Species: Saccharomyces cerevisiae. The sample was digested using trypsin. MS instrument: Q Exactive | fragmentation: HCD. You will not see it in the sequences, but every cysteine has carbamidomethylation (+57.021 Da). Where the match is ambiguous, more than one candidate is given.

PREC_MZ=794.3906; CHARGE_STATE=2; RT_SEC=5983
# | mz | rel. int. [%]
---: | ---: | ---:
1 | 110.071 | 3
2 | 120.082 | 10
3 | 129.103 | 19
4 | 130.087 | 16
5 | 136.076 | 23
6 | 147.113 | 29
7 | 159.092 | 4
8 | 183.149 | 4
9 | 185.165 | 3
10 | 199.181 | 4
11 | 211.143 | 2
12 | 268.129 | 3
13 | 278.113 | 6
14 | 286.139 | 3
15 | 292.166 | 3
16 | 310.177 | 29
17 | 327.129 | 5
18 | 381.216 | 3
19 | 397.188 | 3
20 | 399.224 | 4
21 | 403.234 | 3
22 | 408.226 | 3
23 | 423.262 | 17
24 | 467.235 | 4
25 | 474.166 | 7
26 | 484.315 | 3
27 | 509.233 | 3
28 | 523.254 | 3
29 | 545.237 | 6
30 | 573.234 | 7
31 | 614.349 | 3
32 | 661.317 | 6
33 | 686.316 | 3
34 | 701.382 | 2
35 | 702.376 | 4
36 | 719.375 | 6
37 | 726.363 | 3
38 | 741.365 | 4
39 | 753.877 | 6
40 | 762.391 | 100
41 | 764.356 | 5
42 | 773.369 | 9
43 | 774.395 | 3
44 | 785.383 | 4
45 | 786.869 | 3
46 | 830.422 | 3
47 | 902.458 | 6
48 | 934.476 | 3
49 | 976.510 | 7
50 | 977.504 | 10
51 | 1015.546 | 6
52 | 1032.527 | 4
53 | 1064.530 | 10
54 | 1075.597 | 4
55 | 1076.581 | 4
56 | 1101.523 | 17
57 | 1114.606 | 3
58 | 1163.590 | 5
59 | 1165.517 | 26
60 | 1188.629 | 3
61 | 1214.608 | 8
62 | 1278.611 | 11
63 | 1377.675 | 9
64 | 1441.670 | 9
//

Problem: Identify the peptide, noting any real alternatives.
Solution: GYGFVSFESPLDAAK
Reliability: firm, 99%

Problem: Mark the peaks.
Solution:
mz,ion
147.113,y1
614.349,y6
701.382,y7
830.422,y8
977.504,y9
1064.530,y10
1163.590,y11
278.113,b3
1441.670,b14
129.103,y1-H2O
130.087,y1-NH3
785.383,parent-H2O++
120.082,immonium F
136.076,immonium Y